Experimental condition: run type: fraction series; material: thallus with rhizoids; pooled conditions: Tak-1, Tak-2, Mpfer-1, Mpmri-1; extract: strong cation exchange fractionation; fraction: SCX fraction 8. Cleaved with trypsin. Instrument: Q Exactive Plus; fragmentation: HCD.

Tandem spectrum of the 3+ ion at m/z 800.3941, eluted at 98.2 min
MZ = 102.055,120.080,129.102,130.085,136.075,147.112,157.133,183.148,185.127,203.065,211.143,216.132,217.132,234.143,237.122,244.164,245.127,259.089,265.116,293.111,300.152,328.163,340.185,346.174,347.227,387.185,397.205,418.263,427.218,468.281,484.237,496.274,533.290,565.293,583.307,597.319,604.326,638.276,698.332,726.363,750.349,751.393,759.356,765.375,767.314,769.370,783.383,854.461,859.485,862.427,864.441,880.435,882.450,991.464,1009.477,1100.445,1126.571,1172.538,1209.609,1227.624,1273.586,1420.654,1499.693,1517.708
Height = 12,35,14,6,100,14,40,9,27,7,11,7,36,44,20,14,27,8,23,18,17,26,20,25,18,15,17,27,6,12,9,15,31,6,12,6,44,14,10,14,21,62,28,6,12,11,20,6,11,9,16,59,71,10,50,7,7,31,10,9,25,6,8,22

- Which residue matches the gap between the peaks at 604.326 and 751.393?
  The gap amounts to 147.067; the matching residue is phenylalanine (F) at residue mass 147.068.

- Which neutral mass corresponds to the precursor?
  Take the m/z, subtract 1.00728, multiply what remains by 3, and you get 2398.160 Da.

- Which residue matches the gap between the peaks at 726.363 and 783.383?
  The residue mass of glycine (G) is 57.021, which matches the gap of 57.020.

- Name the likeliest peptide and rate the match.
  ALDSPLEGVPFTYEEFADALSK
Match confidence: 0.99

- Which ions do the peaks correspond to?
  [(136.075, "Imm-Y"), (882.450, "b_9"), (751.393, "y_7"), (880.435, "y_8"), (1009.477, "y_9"), (604.326, "y_6"), (234.143, "y_2"), (157.133, "a_2"), (217.132, "PF-CO internal"), (120.080, "Imm-F"), (1172.538, "y_10"), (533.290, "y_5"), (759.356, "y_13^2+"), (185.127, "b_2"), (245.127, "PF internal"), (418.263, "y_4"), (328.163, "PFT-H2O internal"), (346.174, "PFT internal"), (1273.586, "y_11"), (265.116, "TY internal"), (1517.708, "y_13"), (750.349, "y_13-H2O^2+"), (783.383, "b_8"), (340.185, "PLE internal"), (237.122, "TY-CO internal"), (347.227, "y_3"), (293.111, "YE internal"), (397.205, "PLEG internal"), (300.152, "b_3"), (864.441, "b_9-H2O"), (496.274, "PLEGV internal"), (387.185, "b_4"), (129.102, "y_1-H2O"), (638.276, "PFTYE internal"), (726.363, "b_7"), (147.112, "y_1"), (767.314, "PFTYEE internal"), (102.055, "Imm-E"), (211.143, "PL internal"), (1209.609, "b_12-H2O"), (991.464, "y_9-H2O"), (862.427, "y_8-H2O"), (183.148, "PL-CO internal"), (1227.624, "b_12"), (484.237, "b_5"), (1499.693, "y_13-H2O"), (259.089, "EE internal"), (203.065, "DS internal"), (1126.571, "b_11"), (216.132, "y_2-H2O"), (1420.654, "y_12"), (597.319, "b_6"), (854.461, "a_9"), (765.375, "b_8-H2O"), (427.218, "SPLE internal"), (130.085, "y_1-NH3")]

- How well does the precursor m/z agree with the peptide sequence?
  The m/z should be 800.3933 in theory, so the error is +1.0 ppm.